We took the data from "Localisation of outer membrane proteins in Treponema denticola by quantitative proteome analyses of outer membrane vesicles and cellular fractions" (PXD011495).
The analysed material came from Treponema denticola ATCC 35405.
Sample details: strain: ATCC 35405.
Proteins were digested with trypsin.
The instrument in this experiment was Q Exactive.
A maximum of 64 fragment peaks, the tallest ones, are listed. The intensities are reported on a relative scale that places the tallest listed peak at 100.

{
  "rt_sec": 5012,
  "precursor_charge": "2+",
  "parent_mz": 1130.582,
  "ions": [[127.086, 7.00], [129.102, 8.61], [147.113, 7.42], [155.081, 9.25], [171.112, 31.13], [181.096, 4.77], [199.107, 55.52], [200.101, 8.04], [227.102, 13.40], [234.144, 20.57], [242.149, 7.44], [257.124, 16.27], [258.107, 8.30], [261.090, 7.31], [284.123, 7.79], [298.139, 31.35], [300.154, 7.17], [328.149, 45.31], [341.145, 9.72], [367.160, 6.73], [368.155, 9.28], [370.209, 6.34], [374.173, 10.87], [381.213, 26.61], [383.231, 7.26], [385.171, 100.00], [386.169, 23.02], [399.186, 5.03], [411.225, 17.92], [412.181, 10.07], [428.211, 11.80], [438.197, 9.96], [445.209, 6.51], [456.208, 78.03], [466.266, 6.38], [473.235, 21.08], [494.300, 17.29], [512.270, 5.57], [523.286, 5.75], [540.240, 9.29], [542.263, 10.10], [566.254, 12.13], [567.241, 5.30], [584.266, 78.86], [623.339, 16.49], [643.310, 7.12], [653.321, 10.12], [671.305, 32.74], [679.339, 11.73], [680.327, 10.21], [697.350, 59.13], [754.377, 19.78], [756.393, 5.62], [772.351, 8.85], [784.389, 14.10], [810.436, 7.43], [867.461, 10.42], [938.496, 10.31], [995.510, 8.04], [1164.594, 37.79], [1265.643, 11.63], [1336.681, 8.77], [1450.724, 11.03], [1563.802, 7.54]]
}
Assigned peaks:
* 129.102 = y1-H2O
* 147.113 = y1
* 171.112 = a2
* 181.096 = b2-H2O
* 199.107 = b2
* 200.101 = AQ internal
* 227.102 = PE internal
* 234.144 = y2
* 242.149 = QL internal
* 257.124 = GAQ internal
* 258.107 = AEG internal
* 261.090 = ME internal
* 298.139 = PEA internal
* 300.154 = a3
* 328.149 = b3
* 367.160 = b4-H2O
* 370.209 = GAQL internal
* 374.173 = LME internal
* 381.213 = y3
* 385.171 = b4
* 386.169 = EGAQ internal
* 399.186 = ATPE internal
* 411.225 = PEAL internal
* 428.211 = a5
* 438.197 = b5-H2O
* 445.209 = EALM internal
* 456.208 = b5
* 494.300 = y4
* 542.263 = PEALM internal
* 566.254 = b6-H2O
* 567.241 = b6-NH3
* 584.266 = b6
* 623.339 = y5
* 671.305 = PEALME internal
* 679.339 = b7-H2O
* 680.327 = b7-NH3
* 697.350 = b7
* 754.377 = y6
* 810.436 = b8
* 867.461 = y7
* 938.496 = y8
* 995.510 = b10
* 1164.594 = y10
* 1265.643 = y11
* 1336.681 = y12
* 1450.724 = y13
* 1563.802 = y14
ID: [+26.0157]-TAEGAQLLNATPEALMEIFSK - high, 90%
Modified residues: an acetaldehyde adduct on the N-terminus
Theoretical neutral mass: 2259.1457 Da
Matched intensity: 86%
Cleavages seen: 18 of 20
Protein's organism: Treponema denticola
Observed mass: 2259.149 Da
Stretches of unproven order: T1-A2, P12-E13